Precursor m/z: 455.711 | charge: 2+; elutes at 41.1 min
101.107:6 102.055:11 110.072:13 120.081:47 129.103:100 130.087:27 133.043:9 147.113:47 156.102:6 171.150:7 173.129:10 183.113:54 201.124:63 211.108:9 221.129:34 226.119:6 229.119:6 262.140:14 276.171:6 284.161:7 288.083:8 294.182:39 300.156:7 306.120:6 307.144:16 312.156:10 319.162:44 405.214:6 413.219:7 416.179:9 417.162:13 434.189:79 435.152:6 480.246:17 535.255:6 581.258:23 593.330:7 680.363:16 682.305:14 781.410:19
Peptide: EVTFDGDK [0.99]
Molecular formula: C39H59N9O16; Cleavages seen: 6 of 7; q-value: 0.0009; Organism: Fusobacterium nucleatum; Stretches of unproven order: E1-V2
Peak annotations: y1-H2O (129.103), y4 (434.189), a2 (201.124), immonium F (120.081), y1 (147.113), y3 (319.162), y1-NH3 (130.087), y5 (581.258), y2 (262.140), y6 (682.305), y4-NH3 (417.162), a1 (102.055), b3-H2O (312.156), b2-H2O (211.108), y4-H2O (416.179), internal-DGD (288.083), b2 (229.119), immonium K (101.107), internal-FDGD (435.152)
Another precursor seems to contribute: KTSLGEFK (2+), giving y2 (294.182), y4 (480.246), y5 (593.330), y6 (680.363), y7 (781.410)

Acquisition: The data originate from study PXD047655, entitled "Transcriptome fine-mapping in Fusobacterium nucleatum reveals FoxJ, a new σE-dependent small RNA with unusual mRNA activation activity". Source species: Fusobacterium nucleatum subsp. nucleatum ATCC 23726. Sample details: strain: ATCC 23726; material: cells; genome: NZ_CP028109.1. The enzyme used for digestion was trypsin. Which instrument and fragmentation? Orbitrap Fusion and HCD.